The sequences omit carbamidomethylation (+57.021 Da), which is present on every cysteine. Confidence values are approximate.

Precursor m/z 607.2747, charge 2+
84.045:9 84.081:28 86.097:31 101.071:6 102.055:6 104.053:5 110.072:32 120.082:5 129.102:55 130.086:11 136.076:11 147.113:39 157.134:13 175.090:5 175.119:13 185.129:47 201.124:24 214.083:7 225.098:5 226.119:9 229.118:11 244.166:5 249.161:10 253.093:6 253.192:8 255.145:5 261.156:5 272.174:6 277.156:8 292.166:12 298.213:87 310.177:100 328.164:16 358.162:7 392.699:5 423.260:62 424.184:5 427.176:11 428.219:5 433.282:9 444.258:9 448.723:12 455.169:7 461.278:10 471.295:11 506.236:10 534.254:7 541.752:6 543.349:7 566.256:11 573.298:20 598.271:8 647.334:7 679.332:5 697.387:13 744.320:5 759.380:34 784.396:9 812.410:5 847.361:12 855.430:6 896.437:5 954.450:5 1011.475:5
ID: MADHWETAPR
Estimated confidence: 0.99
Mods: none
Precursor mass error: +0.2 ppm
Explained intensity: 22%
Cleavages seen: 8 of 9
Measured neutral mass: 1212.535 Da
Order taken from the database: T7-A8
Labelled peaks: imm E-H2O = 84.045 | imm E = 102.055 | imm M = 104.053 | imm H = 110.072 | a2 = 175.090 | y1 = 175.119 | y2-NH3 = 255.145 | y2 = 272.174 | a4 = 427.176 | y4 = 444.258 | y7^2 = 448.723 | b4 = 455.169 | y8^2 = 506.236 | y9^2 = 541.752 | y5 = 573.298 | prec-H2O^2 = 598.271 | y6 = 759.380 | y7 = 896.437 | y8 = 1011.475

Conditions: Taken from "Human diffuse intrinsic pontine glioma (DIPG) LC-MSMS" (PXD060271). The sample originates from Homo sapiens. Proteolytic enzyme: trypsin. MS2 spectra: HCD, acquired on Q Exactive HF.